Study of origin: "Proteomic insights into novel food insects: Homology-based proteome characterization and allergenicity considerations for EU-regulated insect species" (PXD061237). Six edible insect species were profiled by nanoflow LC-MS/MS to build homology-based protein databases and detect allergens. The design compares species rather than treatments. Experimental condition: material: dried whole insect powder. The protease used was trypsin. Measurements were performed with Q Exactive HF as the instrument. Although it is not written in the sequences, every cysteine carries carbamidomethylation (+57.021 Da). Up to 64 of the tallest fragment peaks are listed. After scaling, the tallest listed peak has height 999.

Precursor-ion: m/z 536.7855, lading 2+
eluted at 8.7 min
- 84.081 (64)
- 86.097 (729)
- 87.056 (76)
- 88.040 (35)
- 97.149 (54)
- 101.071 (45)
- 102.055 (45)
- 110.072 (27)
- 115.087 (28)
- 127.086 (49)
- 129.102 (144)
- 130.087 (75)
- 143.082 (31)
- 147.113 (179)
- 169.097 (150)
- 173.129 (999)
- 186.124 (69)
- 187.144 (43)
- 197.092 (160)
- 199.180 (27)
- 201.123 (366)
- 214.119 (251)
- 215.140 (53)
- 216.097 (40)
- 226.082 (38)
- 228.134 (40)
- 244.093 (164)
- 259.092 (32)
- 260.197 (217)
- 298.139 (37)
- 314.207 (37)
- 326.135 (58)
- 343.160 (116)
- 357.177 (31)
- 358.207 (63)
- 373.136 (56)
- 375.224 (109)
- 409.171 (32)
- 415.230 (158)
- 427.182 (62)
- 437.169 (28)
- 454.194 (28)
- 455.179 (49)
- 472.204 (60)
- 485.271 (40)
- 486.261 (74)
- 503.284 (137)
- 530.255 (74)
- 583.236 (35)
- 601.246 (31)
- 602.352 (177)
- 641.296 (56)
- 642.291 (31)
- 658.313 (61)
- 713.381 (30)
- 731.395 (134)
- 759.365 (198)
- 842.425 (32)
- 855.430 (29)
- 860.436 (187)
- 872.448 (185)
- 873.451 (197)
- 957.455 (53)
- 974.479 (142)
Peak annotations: 147.113 is y1 +K; 358.207 is y3 +PN; 415.230 is y4 +G; 530.255 is y5 +D; 658.313 is y6 +Q; 759.365 is y7 +T; 872.448 is y8 +I; 201.123 is b2 +SI; 314.207 is b3 +I; 129.102 is y1-18; 130.087 is y1-17; 173.129 is a2; 187.144 is int IT-28; 215.140 is int IT; 216.097 is int QD-28; 244.093 is int QD; 84.081 is imm K-17; 86.097 is imm L/I; 87.056 is imm N; 88.040 is imm D; 101.071 is imm Q; 873.451 is y8+i
Rank 1: SIITQDGPNK
Match confidence: 99%
Mass error: +0.4 ppm
Explained intensity: 56%
Bond coverage: 7 of 9
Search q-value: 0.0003
Source protein: Fatty acid-binding protein, muscle (P41509)
Position in protein: 85-94
Residues the ladder does not order: S1-I2, P8-N9